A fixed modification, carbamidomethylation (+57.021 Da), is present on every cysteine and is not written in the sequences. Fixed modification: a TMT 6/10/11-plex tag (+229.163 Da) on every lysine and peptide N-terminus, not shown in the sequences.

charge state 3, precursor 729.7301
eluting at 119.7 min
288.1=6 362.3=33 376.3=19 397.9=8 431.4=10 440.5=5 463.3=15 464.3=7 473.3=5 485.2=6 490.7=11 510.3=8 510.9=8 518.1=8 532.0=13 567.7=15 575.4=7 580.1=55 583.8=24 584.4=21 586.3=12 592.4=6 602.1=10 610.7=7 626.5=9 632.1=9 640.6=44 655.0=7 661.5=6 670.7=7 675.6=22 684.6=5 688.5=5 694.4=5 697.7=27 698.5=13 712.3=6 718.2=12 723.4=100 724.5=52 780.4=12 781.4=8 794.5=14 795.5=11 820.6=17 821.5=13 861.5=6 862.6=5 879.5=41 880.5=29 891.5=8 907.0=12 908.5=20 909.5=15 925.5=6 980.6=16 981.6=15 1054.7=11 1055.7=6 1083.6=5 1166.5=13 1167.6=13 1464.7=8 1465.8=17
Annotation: y1+ = 376.3, y2+ = 463.3, y3+ = 626.5, y4+ = 723.4, y4++ = 362.3, y5+ = 794.5, y5++ = 397.9, y6+ = 908.5, y10++ = 655.0, b2+ = 464.3, b3+ = 592.4, b5+ = 780.4, b6+ = 879.5, b7+ = 980.6, b7++ = 490.7, b9+ = 1166.5, b9++ = 583.8, b10++ = 640.6, b11++ = 697.7, b12+ = 1464.7, y6-NH3+ = 891.5, b6-H2O+ = 861.5, b8-H2O++ = 510.3, b11-H2O++ = 688.5, y4+ 13C = 724.5, b6+ 13C = 880.5, y6+ 13C = 909.5
Best match: SFQSTVTGELNAPYSK
Match confidence: almost certain
Precursor error: +2.7 ppm
Cleavages seen: 12 of 15
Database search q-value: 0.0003
Organism: Homo sapiens
Precursor neutral mass: 2186.168 Da

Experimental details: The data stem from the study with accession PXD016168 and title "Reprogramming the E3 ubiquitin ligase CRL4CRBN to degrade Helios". Sample organism: Homo sapiens. Sample details: run type: fraction series; strain: Jurkat; material: cells; health: T-cell acute lymphoblastic leukemia cell line; time: 4 hours; tmt channels: vehicle (DMSO) x3, ALV1 1 µM, ALV2 1 µM; fraction: 7. Protein digestion was performed with trypsin. Acquisition: CID on Orbitrap Fusion Lumos. Fragment m/z values are accurate only to about 0.5.